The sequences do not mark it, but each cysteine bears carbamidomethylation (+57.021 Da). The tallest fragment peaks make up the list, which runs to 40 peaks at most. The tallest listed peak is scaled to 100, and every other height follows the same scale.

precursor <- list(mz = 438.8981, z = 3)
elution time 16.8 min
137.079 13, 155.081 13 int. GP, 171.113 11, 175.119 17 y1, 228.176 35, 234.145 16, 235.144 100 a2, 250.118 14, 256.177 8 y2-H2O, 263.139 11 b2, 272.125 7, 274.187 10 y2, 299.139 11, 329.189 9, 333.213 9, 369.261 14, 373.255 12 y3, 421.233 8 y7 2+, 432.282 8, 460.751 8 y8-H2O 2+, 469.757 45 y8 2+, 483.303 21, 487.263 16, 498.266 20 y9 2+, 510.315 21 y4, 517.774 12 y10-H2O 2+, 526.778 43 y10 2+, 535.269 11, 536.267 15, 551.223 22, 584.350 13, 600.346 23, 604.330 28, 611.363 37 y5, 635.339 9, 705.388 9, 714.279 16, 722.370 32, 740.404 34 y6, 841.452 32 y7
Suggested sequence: YVGGPTETHVVR (secure, 99%)
PTMs: none
Theoretical neutral mass: 1313.6728 Da
Intensity explained: 54%
Bonds covered: 10 of 11
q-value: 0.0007
Protein's organism: Equus caballus
Observed mass: 1313.672 Da

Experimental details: The specimen is from Equus caballus. Recorded for this sample: material: seminal plasma. Enzymatic digestion was performed using trypsin. The peptide ions were fragmented by HCD; the mass spectrometer was Q Exactive HF.